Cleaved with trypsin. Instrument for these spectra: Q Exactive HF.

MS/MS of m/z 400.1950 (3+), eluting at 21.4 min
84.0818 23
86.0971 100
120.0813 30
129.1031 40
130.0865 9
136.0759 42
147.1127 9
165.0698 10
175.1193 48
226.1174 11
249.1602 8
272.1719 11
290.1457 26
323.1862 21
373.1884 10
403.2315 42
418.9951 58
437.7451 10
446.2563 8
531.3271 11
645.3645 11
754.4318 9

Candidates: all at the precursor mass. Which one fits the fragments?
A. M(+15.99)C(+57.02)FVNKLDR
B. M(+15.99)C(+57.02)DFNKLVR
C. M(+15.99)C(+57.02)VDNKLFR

A
Number of matched b and y ions: 7 for A, 2 for B and 2 for C.

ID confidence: 99%
Labelled peaks: 84.0818 imm K-NH3 | 86.0971 imm L/I | 120.0813 imm F | 175.1193 y1 | 290.1457 y2 | 323.1862 y5++ | 403.2315 y3 | 437.7451 y7-NH3++ | 446.2563 y7++ | 531.3271 y4 | 645.3645 y5